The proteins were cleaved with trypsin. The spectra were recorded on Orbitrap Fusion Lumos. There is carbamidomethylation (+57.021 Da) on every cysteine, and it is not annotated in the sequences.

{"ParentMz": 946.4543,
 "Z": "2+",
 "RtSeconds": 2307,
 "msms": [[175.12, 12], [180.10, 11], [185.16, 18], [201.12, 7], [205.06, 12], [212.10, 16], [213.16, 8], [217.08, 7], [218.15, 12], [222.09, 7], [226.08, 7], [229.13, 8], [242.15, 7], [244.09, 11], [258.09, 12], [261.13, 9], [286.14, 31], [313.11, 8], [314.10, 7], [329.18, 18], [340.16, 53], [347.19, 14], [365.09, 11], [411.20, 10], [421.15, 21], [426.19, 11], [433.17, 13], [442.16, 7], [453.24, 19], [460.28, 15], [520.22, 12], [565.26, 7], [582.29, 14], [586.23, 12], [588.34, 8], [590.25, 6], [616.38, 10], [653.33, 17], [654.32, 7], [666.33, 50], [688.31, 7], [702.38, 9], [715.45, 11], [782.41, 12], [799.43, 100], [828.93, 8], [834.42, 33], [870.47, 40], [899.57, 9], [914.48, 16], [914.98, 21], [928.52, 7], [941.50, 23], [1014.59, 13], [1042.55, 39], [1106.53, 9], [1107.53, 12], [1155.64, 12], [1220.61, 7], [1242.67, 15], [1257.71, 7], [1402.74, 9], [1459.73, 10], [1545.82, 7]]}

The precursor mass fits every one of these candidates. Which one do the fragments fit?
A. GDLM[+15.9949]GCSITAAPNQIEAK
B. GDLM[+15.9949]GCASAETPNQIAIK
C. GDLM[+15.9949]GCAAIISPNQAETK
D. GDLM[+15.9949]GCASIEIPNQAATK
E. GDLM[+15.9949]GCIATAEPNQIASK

A
Looking at matched b and y ions, we get 14 for A, 4 for B, 4 for C, 4 for D and 4 for E.

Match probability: 90%
Annotation: y7 799.43, internal PNQ 340.16, y8 870.47, y10 1042.55, b3 286.14, y9 941.50, internal PNQI 453.24, y3-18 329.18, internal PNQIEA 653.33, y4 460.28, y12 1242.67, internal PNQIE 582.29, y3 347.19, b4 433.17, y11 1155.64, y2 218.15, b6-64 586.23, y7-17 782.41, b5-64 426.19, internal M[+15.9949]GC 365.09, internal APNQ 411.20, y14 1459.73, y6 702.38, y5 588.34, y2-17 201.12